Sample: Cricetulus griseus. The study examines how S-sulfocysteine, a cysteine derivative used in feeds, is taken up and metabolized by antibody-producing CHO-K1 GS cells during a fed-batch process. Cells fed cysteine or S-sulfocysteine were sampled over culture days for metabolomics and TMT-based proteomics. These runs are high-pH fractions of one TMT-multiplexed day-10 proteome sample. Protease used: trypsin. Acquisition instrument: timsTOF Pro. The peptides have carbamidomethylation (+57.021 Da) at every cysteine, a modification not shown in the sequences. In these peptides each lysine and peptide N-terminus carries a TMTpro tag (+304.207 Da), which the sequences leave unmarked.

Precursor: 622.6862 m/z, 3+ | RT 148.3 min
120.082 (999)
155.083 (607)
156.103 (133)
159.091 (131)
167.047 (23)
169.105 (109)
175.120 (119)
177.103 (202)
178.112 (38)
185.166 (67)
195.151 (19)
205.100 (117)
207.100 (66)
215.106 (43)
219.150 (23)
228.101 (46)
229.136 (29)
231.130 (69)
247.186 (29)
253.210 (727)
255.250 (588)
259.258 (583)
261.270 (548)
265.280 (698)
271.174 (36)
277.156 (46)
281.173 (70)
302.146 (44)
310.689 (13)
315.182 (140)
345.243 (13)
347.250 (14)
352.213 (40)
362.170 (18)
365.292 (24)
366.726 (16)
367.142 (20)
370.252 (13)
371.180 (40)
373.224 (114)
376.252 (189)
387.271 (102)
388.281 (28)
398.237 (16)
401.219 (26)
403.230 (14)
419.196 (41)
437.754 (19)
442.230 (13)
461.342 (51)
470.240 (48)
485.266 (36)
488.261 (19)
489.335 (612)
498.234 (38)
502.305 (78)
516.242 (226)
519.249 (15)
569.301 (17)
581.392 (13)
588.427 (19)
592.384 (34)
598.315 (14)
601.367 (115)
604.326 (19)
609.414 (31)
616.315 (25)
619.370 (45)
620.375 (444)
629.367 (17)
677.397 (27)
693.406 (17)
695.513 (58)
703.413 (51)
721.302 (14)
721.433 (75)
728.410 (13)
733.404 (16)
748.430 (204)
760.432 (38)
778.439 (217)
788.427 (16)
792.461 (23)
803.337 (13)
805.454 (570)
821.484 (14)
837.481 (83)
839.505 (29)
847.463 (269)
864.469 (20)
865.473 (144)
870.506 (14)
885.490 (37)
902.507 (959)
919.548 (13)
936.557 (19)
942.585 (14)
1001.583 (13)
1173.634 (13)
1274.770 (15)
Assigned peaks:
175.120 → y1 +R
387.271 → y3 +VI
502.305 → y4 +D
601.367 → y5 +V
748.430 → y6 +F
805.454 → y7 +G
403.230 → y7++
902.507 → y8 +P
1001.583 → y9 +V
376.252 → b1 +A
489.335 → b2 +L
620.375 → b3 +M
721.433 → b4 +T
778.439 → b5 +G
865.473 → b6 +S
271.174 → y2-NH3
370.252 → y3-NH3
485.266 → y4-NH3
788.427 → y7-NH3
885.490 → y8-NH3
703.413 → b4-H2O
760.432 → b5-H2O
847.463 → b6-H2O
461.342 → a2
592.384 → a3
837.481 → a6
155.083 → int. PG
362.170 → int. FVD
401.219 → int. VPGF
516.242 → int. PGFVD
120.082 → immonium F
Rank 1: ALMTGSVPGFVDVIR, 0.99
PTMs: only the fixed ones | Monoisotopic mass: 1865.0405 Da | Mass error: -2.0 ppm | Explained intensity: 53% | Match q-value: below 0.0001 | Order taken from the database: V13-I14